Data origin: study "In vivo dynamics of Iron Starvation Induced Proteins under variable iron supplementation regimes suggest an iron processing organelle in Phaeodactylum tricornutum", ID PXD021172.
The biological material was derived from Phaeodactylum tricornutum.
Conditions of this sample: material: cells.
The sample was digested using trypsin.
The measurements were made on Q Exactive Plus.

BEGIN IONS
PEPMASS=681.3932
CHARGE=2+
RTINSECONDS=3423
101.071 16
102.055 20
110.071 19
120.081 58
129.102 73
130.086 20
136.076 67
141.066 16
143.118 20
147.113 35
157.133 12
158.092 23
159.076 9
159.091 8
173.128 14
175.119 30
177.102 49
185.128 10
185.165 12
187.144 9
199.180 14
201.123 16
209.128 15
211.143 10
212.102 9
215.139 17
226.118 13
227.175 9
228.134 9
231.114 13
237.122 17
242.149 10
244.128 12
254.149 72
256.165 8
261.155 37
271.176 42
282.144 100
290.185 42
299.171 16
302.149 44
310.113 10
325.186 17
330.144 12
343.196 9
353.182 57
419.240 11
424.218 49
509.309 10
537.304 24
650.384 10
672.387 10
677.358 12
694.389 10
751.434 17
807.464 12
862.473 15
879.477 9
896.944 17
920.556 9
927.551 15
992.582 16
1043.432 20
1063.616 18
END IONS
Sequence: [+57.0215]-QLALQTLIYNK
Certainty: 0.55
Alternative assignments: something else 0.45
Precursor neutral mass: 1360.772 Da
Matched peaks:
- 147.113: y1
- 261.155: y2
- 424.218: y3
- 537.304: y4
- 650.384: y5
- 751.434: y6
- 992.582: y8
- 1063.616: y9
- 299.171: b2
- 129.102: y1-H2O
- 130.086: y1-NH3
- 244.128: y2-NH3
- 862.473: y7-NH3
- 282.144: b2-NH3
- 353.182: b3-NH3
- 694.389: b6-H2O
- 807.464: b7-H2O
- 920.556: b8-H2O
- 158.092: a1
- 271.176: a2
- 672.387: prec-H2O++
- 157.133: int. LA-CO
- 185.128: int. LA
- 187.144: int. TL-CO
- 199.180: int. LI-CO
- 215.139: int. TL
- 227.175: int. LI
- 242.149: int. LQ
- 325.186: int. LQT-H2O
- 343.196: int. LQT
- 101.071: imm(Q)
- 136.076: imm(Y)